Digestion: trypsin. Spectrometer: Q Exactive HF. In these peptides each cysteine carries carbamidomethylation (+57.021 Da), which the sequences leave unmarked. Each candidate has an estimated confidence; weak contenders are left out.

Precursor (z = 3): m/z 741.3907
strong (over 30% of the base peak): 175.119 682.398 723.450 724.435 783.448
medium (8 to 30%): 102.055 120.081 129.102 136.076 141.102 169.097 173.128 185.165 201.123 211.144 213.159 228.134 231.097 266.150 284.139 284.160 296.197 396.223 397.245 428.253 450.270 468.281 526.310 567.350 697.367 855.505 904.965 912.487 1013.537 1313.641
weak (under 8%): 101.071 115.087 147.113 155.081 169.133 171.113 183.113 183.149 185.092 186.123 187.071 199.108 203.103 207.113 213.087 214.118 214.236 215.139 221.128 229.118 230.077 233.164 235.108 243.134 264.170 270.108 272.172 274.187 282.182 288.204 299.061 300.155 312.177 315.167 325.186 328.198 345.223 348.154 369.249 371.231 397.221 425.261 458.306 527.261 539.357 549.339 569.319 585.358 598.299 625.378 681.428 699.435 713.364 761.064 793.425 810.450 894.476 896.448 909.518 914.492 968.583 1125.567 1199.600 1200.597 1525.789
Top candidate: APLNW[Oxidation]VLVNGETETGVTLHR
Probability correct: 90%
Formula: C98H156N28O31 | Calculated monoisotopic mass: 2221.1491 Da | Share of listed intensity explained: 40% | Bonds covered: 17 of 19 | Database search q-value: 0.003
Annotation: {"imm E": 102.055, "a2": 141.102, "b2": 169.097, "y1": 175.119, "b3-H2O": 264.170, "b3": 282.182, "y2": 312.177, "internal PLN": 325.186, "internal GVTL": 371.231, "b4": 396.223, "y3": 425.261, "y4": 526.310, "internal PLNW[Oxidation]": 527.261, "b5": 598.299, "y5": 625.378, "y6": 682.398, "b6": 697.367, "y7": 783.448, "b7-NH3": 793.425, "b7": 810.450, "y8-H2O": 894.476, "y16-H2O²⁺": 904.965, "b8": 909.518, "y8": 912.487, "y9": 1013.537, "y11": 1199.600, "y11 M+1": 1200.597, "y12": 1313.641, "y14": 1525.789}